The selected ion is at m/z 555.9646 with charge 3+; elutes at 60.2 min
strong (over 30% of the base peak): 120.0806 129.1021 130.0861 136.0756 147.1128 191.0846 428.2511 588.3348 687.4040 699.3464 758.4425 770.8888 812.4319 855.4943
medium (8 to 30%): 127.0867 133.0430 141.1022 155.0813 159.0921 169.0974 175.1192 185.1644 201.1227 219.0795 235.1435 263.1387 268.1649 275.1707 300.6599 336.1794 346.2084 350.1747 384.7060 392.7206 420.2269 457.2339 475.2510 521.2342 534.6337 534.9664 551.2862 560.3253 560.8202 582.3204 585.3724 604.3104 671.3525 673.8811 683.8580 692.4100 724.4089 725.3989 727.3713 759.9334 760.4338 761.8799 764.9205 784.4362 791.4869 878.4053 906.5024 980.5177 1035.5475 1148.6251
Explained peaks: 147.1128 [y1]; 420.2269 [y3]; 604.3104 [y5]; 560.3253 [y9^2]; 673.8811 [y11^2]; 724.4089 [y12^2]; 759.9334 [y13^2]; 219.0795 [b2]; 129.1021 [y1-H2O]; 130.0861 [y1-NH3]; 155.0813 [b2-CH4SO]; 191.0846 [a2]; 534.6337 [prec-CH4SO^3]; 120.0806 [imm F]; 133.0430 [imm C(cam)]; 534.9664 [prec-CH4SO^3 isotope]; 760.4338 [y13^2 isotope]
Best candidate: M[+15.9949]ATNLFIRVPSC[+57.0215]LK (99%)
Monoisotopic mass: 1664.8742 Da
Precursor error: -1.3 ppm
Share of listed intensity explained: 31%
Cleavages seen: 7 of 13
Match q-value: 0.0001
Precursor neutral mass: 1664.872 Da
Stretches of unproven order: N4-L5, F6-V9, P10-S11, C12-L13
Probably mixed in: KSSSMLEDVLRFEK/3 at m/z 556.96, with 692.4100 [y5]; 906.5024 [y7]; 1035.5475 [y8]; 1148.6251 [y9]

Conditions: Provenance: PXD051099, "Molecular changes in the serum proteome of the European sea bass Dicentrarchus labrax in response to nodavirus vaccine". Species of origin: Dicentrarchus labrax. The study characterises the serum proteome of European sea bass by shotgun proteomics and compares serum from fish vaccinated against red-spotted grouper nervous necrosis nodavirus (RGNNV) with serum from unvaccinated fish. The protein sample was treated with trypsin for digestion. Acquired on Orbitrap Exploris 480.